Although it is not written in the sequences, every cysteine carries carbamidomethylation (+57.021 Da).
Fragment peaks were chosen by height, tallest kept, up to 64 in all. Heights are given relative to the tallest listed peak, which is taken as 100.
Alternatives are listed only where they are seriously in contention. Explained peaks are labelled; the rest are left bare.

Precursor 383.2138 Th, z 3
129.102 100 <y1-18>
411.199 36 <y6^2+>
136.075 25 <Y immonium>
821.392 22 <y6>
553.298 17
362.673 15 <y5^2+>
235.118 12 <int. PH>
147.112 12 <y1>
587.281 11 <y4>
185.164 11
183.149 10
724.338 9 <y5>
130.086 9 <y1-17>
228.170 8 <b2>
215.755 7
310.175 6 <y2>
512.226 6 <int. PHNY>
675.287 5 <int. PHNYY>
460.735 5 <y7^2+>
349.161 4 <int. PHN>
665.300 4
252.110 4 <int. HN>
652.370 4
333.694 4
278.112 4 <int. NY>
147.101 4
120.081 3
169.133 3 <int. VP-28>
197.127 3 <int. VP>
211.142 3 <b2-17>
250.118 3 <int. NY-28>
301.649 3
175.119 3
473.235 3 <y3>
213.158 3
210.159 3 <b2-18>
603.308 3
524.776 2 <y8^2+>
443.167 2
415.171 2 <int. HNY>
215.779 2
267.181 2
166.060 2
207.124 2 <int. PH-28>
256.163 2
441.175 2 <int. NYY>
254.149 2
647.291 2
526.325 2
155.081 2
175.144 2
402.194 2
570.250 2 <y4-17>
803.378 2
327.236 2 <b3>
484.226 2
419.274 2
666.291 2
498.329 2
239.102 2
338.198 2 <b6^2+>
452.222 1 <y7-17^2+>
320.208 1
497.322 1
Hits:
1) VKVPHNYYK 99%
Theoretical neutral mass: 1146.6186 Da
Bond coverage: 8 of 8
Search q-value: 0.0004
From protein: Mucin-2 (Fcgbpl1, E9PVG8)
Organism: Mus musculus
Precursor neutral mass: 1146.620 Da

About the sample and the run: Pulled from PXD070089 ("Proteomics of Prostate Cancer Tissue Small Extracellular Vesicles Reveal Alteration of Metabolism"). Sample species: Mus musculus. sEVs isolated by ultracentrifugation with an iodixanol cushion; urea lysis, reduction and alkylation, acetone precipitation, trypsin digestion, C18 desalting; label-free LC-MS/MS on a Q Exactive HF. Experimental condition: material: prostate tissue small extracellular vesicles; extract: ultracentrifugation with iodixanol density cushion. Enzyme used for proteolysis: trypsin. Which instrument and fragmentation? Q Exactive HF and HCD.